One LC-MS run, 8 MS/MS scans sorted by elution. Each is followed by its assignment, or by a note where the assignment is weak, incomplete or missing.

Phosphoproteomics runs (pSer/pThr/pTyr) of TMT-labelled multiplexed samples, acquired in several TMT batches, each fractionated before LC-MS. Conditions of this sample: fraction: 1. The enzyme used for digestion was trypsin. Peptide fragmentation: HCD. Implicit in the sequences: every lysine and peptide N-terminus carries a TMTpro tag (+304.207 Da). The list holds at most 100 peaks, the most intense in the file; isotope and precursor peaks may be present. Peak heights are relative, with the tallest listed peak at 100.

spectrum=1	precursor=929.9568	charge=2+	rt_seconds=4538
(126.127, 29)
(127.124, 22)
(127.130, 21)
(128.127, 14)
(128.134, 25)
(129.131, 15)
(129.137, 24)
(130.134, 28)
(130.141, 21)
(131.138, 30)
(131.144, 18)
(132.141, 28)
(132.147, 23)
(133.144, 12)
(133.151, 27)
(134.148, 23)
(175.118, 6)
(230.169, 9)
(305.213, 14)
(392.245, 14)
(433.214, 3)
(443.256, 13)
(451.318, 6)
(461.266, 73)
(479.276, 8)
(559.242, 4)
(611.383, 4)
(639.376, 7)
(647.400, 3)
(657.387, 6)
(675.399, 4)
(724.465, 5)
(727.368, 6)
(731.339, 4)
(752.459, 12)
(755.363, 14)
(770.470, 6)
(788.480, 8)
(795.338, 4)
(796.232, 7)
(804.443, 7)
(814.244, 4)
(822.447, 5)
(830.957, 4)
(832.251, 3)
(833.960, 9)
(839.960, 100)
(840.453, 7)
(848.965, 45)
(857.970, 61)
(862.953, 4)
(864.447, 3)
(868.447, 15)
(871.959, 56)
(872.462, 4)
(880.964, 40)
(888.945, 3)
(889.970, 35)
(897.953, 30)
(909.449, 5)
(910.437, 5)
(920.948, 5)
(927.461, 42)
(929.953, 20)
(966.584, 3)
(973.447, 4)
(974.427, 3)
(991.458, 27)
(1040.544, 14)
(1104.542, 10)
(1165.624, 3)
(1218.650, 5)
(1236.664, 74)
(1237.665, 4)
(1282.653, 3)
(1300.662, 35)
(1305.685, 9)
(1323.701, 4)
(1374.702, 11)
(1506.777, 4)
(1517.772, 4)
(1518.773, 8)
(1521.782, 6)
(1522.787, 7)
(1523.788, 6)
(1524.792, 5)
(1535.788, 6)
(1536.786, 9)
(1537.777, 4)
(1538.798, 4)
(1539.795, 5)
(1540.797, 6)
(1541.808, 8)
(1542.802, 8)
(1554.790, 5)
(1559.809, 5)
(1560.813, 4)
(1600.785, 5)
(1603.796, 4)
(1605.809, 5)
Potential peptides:
#1 SS[+79.9663]PVLPVGSAM[+15.9949]NGSR: 99%
Molecular formula: C68[13C]7H129N20[15N]2O28PS | Calculated mass: 1857.8981 Da | Backbone bonds with an ion: 7 of 14 | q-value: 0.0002
Marked peaks: y1 175.118; y4 433.214; y8 795.338; y10 991.458; y11 1104.542; y13 1300.662; b1 392.245; b2 559.242; b4 755.363; b5 868.447; y8-CH4SO 731.339; y10-CH4SO 927.461; y10-H2O 973.447; y10-NH3 974.427; y11-CH4SO 1040.544; y13-CH4SO 1236.664; y13-H2O 1282.653; b2-H3PO4 461.266; b4-H3PO4 657.387; b5-H3PO4 770.470; b7-H3PO4 966.584; a4 727.368; a5 840.453; prec-H3PO4++ 880.964; prec-CH4SO++ 897.953; prec-H2O++ 920.948; prec++ 929.953; cleaved tag 305.213; tag reporter 126.127; tag reporter 127.124; tag reporter 127.130; tag reporter 128.127; tag reporter 128.134; tag reporter 129.131; tag reporter 129.137; tag reporter 130.134; tag reporter 130.141; tag reporter 131.138; tag reporter 131.144; tag reporter 132.141; tag reporter 132.147; tag reporter 133.144; tag reporter 133.151; tag reporter 134.148; y13-CH4SO isotope 1237.665

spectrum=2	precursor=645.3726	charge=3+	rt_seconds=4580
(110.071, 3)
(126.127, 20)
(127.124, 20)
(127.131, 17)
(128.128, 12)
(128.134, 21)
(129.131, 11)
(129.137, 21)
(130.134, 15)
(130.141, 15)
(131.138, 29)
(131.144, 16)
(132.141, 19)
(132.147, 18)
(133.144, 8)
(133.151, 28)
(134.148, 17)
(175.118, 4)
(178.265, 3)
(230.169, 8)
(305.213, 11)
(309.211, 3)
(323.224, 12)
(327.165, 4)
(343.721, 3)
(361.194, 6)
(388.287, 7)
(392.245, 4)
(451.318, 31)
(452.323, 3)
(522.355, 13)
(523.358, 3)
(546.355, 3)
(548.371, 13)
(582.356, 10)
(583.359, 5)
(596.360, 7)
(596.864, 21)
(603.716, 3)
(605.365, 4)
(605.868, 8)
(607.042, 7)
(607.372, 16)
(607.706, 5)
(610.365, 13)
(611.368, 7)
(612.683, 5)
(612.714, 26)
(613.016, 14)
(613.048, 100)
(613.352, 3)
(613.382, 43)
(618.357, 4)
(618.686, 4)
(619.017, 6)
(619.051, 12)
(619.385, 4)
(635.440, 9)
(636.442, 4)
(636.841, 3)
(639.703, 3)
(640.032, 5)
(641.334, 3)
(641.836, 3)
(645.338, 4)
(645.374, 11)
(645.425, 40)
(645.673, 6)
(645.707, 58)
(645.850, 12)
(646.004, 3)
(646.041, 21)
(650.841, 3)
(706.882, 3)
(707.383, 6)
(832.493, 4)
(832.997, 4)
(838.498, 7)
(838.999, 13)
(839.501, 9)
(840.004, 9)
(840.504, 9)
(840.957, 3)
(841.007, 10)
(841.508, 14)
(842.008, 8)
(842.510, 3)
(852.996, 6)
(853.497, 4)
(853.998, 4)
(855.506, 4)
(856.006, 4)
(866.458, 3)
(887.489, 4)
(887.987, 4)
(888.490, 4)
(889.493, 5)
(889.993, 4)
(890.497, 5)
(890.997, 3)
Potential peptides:
#1 RRS[+79.9663]EISSVLAK: 95%
Molecular formula: C68[13C]14H147N20[15N]4O26P | Calculated mass: 1933.1007 Da | Backbone bonds with an ion: 4 of 10 | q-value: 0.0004
Marked peaks: y1 451.318; y2 522.355; y3 635.440; b2++ 309.211; b9++ 706.882; y9-H3PO4++ 610.365; y9-NH3++ 650.841; b3-H3PO4++ 343.721; b8-H2O++ 641.334; prec-H3PO4+++ 612.714; prec+++ 645.374; cleaved tag 305.213; tag reporter 126.127; tag reporter 127.124; tag reporter 127.131; tag reporter 128.128; tag reporter 128.134; tag reporter 129.131; tag reporter 129.137; tag reporter 130.134; tag reporter 130.141; tag reporter 131.138; tag reporter 131.144; tag reporter 132.141; tag reporter 132.147; tag reporter 133.144; tag reporter 133.151; tag reporter 134.148; y1 isotope 452.323; y2 isotope 523.358; y3 isotope 636.442; b8-H2O++ isotope 641.836

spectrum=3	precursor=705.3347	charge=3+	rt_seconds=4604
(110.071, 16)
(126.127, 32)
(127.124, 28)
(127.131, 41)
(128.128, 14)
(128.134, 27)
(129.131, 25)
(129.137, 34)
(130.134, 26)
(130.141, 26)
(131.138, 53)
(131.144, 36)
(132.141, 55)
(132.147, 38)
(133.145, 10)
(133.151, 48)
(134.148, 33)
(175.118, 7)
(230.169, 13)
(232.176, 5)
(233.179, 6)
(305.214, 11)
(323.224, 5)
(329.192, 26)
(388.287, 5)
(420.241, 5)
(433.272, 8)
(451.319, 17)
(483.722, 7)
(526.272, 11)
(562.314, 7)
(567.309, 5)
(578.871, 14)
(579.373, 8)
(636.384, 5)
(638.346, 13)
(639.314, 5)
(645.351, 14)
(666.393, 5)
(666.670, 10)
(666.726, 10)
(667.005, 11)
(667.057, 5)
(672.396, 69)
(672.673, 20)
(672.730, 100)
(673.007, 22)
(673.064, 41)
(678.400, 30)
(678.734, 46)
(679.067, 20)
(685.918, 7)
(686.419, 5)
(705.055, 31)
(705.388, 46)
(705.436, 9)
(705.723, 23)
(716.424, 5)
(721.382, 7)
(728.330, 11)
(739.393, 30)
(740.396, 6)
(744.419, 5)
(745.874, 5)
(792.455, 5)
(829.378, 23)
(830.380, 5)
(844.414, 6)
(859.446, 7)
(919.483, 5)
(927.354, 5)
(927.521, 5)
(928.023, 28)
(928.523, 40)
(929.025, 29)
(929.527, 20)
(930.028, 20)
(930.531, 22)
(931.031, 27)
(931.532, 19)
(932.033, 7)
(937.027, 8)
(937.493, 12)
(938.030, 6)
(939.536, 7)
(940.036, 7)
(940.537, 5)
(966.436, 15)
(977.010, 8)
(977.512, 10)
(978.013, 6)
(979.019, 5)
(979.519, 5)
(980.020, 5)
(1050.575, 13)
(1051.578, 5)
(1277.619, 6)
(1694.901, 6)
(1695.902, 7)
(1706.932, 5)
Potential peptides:
#1 DFATPTLHTSDQS[+79.9663]PGR: 98%
Molecular formula: C81[13C]7H138N23[15N]2O33P | Calculated mass: 2112.9802 Da | Backbone bonds with an ion: 10 of 15 | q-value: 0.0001
Marked peaks: y1 175.118; y3 329.192; y8 927.354; b1 420.241; b2 567.309; b3 638.346; b4 739.393; b6 937.493; b7 1050.575; b11++ 745.874; y5-H3PO4 526.272; y7-H3PO4 728.330; y8-H3PO4 829.378; y9-H3PO4 966.436; y9-H3PO4++ 483.722; y12-H3PO4 1277.619; y12-H3PO4++ 639.314; b4-H2O 721.382; b6-H2O 919.483; b13-H3PO4++ 844.414; prec-H3PO4+++ 672.673; immonium H 110.071; cleaved tag 305.214; tag reporter 126.127; tag reporter 127.124; tag reporter 127.131; tag reporter 128.128; tag reporter 128.134; tag reporter 129.131; tag reporter 129.137; tag reporter 130.134; tag reporter 130.141; tag reporter 131.138; tag reporter 131.144; tag reporter 132.141; tag reporter 132.147; tag reporter 133.145; tag reporter 133.151; tag reporter 134.148; prec-H3PO4+++ isotope 673.007; b4 isotope 740.396; y8-H3PO4 isotope 830.380; b7 isotope 1051.578

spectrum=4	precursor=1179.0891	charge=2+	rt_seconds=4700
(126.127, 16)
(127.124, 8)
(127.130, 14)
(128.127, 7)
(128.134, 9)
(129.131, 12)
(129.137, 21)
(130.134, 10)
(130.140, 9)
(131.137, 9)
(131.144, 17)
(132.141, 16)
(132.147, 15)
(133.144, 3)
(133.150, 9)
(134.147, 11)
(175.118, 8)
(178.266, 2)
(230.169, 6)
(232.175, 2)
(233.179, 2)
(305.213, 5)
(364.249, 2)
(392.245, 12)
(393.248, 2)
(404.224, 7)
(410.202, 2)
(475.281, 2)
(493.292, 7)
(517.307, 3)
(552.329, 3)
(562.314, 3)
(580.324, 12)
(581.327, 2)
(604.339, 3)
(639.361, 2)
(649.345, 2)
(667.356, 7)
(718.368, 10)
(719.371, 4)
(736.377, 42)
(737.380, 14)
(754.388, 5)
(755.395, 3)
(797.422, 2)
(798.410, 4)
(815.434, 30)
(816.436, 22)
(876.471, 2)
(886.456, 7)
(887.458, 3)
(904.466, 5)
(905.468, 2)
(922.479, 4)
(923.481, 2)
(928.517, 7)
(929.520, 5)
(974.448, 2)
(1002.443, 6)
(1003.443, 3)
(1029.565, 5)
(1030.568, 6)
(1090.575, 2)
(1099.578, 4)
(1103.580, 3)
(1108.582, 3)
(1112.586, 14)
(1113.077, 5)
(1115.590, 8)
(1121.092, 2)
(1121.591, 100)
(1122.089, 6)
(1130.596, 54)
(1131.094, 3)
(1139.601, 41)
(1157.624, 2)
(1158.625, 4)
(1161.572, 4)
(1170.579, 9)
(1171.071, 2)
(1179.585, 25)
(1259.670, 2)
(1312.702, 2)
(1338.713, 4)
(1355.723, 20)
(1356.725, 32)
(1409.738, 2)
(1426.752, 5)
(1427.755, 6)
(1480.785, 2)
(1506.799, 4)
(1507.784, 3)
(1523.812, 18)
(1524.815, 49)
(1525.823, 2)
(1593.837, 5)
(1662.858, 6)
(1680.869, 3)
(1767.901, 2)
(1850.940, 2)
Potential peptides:
#1 STSSS[+79.9663]PAPTQTLPNSITQR: 99%
Molecular formula: C89[13C]7H163N26[15N]2O38P | Calculated mass: 2356.1596 Da | Backbone bonds with an ion: 15 of 18 | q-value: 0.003
Marked peaks: y1 175.118; y3 404.224; y4 517.307; y5 604.339; y7 815.434; y8 928.517; y9 1029.565; y10 1157.624; y12 1355.723; y13 1426.752; y14 1523.812; b1 392.245; b2 493.292; b3 580.324; b4 667.356; b7 1002.443; y7-H2O 797.422; y7-NH3 798.410; y13-NH3 1409.738; y14-NH3 1506.799; b2-H2O 475.281; b3-H2O 562.314; b4-H2O 649.345; b5-H3PO4 736.377; b7-H3PO4 904.466; a1 364.249; a3 552.329; a4 639.361; a7 974.448; prec-NH3++ 1170.579; cleaved tag 305.213; tag reporter 126.127; tag reporter 127.124; tag reporter 127.130; tag reporter 128.127; tag reporter 128.134; tag reporter 129.131; tag reporter 129.137; tag reporter 130.134; tag reporter 130.140; tag reporter 131.137; tag reporter 131.144; tag reporter 132.141; tag reporter 132.147; tag reporter 133.144; tag reporter 133.150; tag reporter 134.147; b1 isotope 393.248; b3 isotope 581.327; b5-H3PO4 isotope 737.380; y7 isotope 816.436; b7-H3PO4 isotope 905.468; y8 isotope 929.520; b7 isotope 1003.443; y9 isotope 1030.568; prec-NH3++ isotope 1171.071; y12 isotope 1356.725; y13 isotope 1427.755

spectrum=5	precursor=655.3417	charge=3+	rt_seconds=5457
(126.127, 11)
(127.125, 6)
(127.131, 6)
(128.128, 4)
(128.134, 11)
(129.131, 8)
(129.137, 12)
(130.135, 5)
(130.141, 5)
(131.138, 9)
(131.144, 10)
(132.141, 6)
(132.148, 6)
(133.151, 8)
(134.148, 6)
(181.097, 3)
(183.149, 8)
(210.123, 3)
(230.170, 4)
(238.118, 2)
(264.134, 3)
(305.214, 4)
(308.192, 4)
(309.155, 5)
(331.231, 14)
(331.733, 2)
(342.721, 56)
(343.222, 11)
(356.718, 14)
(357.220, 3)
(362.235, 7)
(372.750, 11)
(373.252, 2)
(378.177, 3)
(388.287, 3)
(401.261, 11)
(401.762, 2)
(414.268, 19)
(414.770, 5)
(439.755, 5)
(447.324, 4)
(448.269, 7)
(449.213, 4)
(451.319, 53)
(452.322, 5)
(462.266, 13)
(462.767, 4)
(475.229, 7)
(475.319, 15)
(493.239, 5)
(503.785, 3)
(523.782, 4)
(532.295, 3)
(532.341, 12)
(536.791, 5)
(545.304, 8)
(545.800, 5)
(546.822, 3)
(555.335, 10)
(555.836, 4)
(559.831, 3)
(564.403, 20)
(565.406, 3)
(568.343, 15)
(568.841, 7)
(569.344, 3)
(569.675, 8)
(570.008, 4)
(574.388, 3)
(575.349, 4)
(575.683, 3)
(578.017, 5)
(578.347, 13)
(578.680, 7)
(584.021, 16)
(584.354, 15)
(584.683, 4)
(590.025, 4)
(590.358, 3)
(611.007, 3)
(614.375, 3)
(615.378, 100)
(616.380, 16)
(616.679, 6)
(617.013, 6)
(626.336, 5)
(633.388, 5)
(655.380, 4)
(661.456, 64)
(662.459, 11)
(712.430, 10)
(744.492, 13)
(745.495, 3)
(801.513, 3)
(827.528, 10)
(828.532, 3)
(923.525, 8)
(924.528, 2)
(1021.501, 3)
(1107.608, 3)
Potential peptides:
#1 GIGT[+79.9663]PPNTT[+79.9663]PIK: 99%
Molecular formula: C69[13C]14H142N16[15N]4O29P2 | Calculated mass: 1963.0078 Da | Backbone bonds with an ion: 8 of 11 | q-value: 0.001
Marked peaks: y1 451.319; y2 564.403; y3 661.456; y3++ 331.231; y8++ 626.336; b1 362.235; b2 475.319; b3 532.341; b7 1021.501; y4-H3PO4 744.492; y4-H3PO4++ 372.750; b4-H3PO4 615.378; b5-H3PO4 712.430; b7-H3PO4 923.525; a2 447.324; int PPN 309.155; cleaved tag 305.214; tag reporter 126.127; tag reporter 127.125; tag reporter 127.131; tag reporter 128.128; tag reporter 128.134; tag reporter 129.131; tag reporter 129.137; tag reporter 130.135; tag reporter 130.141; tag reporter 131.138; tag reporter 131.144; tag reporter 132.141; tag reporter 132.148; tag reporter 133.151; tag reporter 134.148; y3++ isotope 331.733; y4-H3PO4++ isotope 373.252; y1 isotope 452.322; y2 isotope 565.406; b4-H3PO4 isotope 616.380; y3 isotope 662.459; y4-H3PO4 isotope 745.495; b7-H3PO4 isotope 924.528

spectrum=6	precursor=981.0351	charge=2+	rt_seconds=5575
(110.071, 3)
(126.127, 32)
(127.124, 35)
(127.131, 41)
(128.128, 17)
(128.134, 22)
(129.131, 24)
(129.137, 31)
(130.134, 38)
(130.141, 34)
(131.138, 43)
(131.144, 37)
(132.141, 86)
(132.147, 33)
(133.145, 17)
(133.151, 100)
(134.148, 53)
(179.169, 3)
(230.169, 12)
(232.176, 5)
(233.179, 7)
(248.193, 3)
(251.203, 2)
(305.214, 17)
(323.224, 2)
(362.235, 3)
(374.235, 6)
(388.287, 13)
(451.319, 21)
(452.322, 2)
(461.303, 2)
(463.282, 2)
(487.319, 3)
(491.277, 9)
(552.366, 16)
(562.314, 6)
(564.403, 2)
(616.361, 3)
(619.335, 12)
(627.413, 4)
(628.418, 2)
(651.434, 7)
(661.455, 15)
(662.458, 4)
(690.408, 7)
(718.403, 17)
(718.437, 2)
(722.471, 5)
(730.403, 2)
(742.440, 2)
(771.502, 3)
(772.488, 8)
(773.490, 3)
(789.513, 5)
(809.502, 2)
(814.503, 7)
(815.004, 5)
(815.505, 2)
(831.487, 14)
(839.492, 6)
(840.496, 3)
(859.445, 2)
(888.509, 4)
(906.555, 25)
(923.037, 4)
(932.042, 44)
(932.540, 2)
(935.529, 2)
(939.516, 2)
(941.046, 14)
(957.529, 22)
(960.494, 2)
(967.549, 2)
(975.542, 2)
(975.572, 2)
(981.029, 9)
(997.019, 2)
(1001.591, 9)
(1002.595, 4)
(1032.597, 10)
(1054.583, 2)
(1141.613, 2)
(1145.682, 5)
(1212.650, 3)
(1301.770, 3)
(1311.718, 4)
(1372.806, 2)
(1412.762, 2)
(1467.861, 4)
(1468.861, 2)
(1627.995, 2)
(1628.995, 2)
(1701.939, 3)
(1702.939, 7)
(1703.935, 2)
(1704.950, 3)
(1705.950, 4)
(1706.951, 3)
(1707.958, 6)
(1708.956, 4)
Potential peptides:
#1 GEAGVLGS[+79.9663]PSAVTK: 99%
Molecular formula: C70[13C]14H144N17[15N]4O29P | Calculated mass: 1960.0528 Da | Backbone bonds with an ion: 13 of 13 | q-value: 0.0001
Marked peaks: y1 451.319; y2 552.366; y3 651.434; y4 722.471; y5 809.502; y6 906.555; b1 362.235; b2 491.277; b3 562.314; b4 619.335; b5 718.403; b6 831.487; b7 888.509; y7-H3PO4 975.572; y8-H3PO4 1032.597; y9-H3PO4 1145.682; y11-H3PO4 1301.770; y12-H3PO4 1372.806; b8-H3PO4 957.529; b9-H3PO4 1054.583; b10-H3PO4 1141.613; b11-H3PO4 1212.650; b12-H3PO4 1311.718; b13-H3PO4 1412.762; a2 463.282; a5 690.408; prec-H3PO4++ 932.042; prec++ 981.029; cleaved tag 305.214; tag reporter 126.127; tag reporter 127.124; tag reporter 127.131; tag reporter 128.128; tag reporter 128.134; tag reporter 129.131; tag reporter 129.137; tag reporter 130.134; tag reporter 130.141; tag reporter 131.138; tag reporter 131.144; tag reporter 132.141; tag reporter 132.147; tag reporter 133.145; tag reporter 133.151; tag reporter 134.148; y1 isotope 452.322; prec-H3PO4++ isotope 932.540

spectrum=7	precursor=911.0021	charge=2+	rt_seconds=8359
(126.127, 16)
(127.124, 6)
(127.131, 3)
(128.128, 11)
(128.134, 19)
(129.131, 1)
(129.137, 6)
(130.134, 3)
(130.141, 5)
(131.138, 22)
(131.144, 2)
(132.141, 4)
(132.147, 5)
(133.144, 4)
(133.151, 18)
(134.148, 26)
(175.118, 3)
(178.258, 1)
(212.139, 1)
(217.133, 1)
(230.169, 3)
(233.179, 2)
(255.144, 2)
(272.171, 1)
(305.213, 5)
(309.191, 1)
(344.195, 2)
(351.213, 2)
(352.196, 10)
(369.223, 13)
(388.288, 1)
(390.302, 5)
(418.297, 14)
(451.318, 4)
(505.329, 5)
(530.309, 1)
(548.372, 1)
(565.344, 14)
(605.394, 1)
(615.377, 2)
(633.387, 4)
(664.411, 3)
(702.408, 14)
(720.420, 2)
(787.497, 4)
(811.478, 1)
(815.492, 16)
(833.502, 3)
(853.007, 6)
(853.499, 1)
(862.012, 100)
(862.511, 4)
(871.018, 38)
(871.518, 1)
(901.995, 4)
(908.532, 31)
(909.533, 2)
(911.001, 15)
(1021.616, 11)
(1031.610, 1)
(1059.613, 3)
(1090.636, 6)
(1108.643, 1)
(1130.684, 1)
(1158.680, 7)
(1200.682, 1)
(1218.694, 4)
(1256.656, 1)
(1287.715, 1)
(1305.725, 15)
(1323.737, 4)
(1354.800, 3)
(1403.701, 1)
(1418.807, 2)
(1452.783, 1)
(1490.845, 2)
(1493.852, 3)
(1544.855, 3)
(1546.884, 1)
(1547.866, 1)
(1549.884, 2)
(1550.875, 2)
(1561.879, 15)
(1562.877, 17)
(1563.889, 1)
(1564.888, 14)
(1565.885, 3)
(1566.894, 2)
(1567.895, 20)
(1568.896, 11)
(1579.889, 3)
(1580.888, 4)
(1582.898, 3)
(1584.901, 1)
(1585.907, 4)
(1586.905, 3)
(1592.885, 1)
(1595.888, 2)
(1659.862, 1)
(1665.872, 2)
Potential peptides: no confident match

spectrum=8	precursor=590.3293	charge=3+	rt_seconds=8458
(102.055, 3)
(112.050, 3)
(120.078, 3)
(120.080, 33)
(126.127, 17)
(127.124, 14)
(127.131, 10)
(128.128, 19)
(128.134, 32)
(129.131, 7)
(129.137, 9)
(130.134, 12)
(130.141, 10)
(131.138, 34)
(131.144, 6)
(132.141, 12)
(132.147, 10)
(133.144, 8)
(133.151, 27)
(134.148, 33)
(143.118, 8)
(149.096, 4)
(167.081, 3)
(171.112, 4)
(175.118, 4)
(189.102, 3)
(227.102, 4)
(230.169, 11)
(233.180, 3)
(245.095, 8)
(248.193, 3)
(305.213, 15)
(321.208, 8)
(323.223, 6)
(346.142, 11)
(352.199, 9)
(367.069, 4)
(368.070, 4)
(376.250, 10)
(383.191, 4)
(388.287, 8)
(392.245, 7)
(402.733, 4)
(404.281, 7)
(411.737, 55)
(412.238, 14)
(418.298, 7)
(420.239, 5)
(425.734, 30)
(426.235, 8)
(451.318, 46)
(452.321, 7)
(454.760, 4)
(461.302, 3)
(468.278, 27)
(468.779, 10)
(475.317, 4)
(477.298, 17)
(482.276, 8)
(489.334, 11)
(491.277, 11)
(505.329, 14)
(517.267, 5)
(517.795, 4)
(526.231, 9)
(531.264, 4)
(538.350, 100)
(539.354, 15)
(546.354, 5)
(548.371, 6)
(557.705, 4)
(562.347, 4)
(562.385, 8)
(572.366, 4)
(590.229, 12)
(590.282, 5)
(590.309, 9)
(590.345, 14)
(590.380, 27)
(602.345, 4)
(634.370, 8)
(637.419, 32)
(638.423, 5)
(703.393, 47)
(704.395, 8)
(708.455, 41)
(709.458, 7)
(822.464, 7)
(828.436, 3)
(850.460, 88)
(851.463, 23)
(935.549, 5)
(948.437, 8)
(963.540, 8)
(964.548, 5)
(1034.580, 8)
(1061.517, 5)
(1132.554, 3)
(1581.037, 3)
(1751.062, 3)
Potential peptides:
#1 SLES[+79.9663]FIAVSK: 99%
Molecular formula: C65[13C]14H132N13[15N]4O25P | Calculated mass: 1767.9669 Da | Backbone bonds with an ion: 8 of 9 | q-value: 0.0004
Marked peaks: y1 451.318; y2 538.350; y3 637.419; y4 708.455; b1 392.245; b2 505.329; b3 634.370; b5 948.437; b6 1061.517; b7 1132.554; b4-H3PO4 703.393; b5-H3PO4 850.460; b6-H3PO4 963.540; b7-H3PO4 1034.580; int AV-CO 143.118; int AV 171.112; immonium E 102.055; immonium F 120.080; cleaved tag 305.213; tag reporter 126.127; tag reporter 127.124; tag reporter 127.131; tag reporter 128.128; tag reporter 128.134; tag reporter 129.131; tag reporter 129.137; tag reporter 130.134; tag reporter 130.141; tag reporter 131.138; tag reporter 131.144; tag reporter 132.141; tag reporter 132.147; tag reporter 133.144; tag reporter 133.151; tag reporter 134.148; y1 isotope 452.321; y2 isotope 539.354; y3 isotope 638.423; b4-H3PO4 isotope 704.395; y4 isotope 709.458; b5-H3PO4 isotope 851.463; b6-H3PO4 isotope 964.548